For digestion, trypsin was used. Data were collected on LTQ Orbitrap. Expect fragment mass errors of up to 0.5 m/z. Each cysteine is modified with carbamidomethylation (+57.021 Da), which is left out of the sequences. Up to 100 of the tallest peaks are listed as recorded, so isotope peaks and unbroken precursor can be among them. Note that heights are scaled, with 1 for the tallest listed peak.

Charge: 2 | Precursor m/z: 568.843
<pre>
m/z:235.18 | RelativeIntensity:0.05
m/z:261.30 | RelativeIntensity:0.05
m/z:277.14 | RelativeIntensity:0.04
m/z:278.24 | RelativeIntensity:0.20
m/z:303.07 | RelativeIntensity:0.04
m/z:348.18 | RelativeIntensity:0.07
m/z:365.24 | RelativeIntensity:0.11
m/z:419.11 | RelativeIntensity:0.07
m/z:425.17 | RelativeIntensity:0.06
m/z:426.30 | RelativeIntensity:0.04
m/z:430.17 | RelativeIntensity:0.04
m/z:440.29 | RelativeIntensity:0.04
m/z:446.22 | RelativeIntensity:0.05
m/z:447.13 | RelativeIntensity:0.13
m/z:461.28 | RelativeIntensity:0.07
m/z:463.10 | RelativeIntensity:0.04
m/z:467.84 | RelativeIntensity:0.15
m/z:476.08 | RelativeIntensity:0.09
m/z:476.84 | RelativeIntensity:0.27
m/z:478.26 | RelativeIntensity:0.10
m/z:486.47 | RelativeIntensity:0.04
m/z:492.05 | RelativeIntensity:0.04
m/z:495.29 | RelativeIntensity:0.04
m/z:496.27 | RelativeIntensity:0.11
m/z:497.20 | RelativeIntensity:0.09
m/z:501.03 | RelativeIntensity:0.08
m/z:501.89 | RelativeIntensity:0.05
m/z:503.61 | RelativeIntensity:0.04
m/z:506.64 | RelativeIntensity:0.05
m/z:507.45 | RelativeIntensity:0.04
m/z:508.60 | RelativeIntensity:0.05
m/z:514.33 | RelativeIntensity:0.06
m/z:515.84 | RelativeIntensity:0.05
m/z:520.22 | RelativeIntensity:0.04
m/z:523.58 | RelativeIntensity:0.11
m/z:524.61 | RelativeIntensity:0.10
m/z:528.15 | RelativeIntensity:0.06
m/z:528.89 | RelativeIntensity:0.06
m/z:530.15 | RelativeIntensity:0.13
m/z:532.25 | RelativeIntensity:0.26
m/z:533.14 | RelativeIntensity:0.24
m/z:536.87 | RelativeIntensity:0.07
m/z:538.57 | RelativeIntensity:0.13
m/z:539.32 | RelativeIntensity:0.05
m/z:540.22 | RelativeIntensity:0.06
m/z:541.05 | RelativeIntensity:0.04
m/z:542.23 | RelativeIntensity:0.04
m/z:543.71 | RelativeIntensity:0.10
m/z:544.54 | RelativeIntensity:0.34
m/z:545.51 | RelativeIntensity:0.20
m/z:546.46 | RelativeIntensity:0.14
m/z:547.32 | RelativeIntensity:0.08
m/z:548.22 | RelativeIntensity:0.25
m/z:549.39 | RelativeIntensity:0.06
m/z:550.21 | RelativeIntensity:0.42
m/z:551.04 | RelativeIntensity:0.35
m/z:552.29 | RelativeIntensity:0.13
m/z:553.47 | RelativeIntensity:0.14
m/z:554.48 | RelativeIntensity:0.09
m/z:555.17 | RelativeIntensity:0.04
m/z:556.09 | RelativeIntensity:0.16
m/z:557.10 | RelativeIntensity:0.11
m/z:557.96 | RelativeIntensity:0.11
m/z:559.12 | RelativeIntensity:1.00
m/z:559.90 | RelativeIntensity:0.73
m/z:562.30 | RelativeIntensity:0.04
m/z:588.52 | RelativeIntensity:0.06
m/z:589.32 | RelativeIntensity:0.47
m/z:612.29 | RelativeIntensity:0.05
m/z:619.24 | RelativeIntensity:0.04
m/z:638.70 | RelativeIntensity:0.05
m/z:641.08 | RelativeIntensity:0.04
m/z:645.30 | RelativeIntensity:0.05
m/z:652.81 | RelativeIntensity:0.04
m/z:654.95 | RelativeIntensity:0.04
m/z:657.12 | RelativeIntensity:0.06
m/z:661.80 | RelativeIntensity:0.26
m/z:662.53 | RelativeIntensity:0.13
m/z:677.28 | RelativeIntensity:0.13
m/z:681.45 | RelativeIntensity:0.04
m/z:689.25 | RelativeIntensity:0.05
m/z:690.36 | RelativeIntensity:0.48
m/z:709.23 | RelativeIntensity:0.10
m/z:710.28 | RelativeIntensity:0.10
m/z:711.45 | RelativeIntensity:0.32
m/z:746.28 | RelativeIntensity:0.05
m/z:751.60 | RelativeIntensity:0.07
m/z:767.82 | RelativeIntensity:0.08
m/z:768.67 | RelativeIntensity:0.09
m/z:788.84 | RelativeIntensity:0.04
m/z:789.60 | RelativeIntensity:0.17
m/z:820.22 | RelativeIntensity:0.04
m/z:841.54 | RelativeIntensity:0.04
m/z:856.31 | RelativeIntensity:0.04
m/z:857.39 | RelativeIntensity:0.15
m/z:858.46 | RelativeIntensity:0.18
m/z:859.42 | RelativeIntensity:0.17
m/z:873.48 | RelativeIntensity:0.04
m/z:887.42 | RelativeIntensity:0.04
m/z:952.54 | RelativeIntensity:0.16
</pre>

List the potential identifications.
1) LAYVTPTIPR(+6.02)	99%

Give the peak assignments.
278.24 is y2 | 348.18 is b3 | 419.11 is a4 | 447.13 is b4 | 476.84 is y8++ | 520.22 is a5 | 530.15 is b5-H2O | 548.22 is b5 | 549.39 is b5 M+1 | 589.32 is y5 | 645.30 is b6 | 690.36 is y6 | 746.28 is b7 | 952.54 is y8

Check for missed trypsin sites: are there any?
There are none.

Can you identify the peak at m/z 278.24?
m/z 278.24 is y2: the last 2 residues (PR), charge 1+.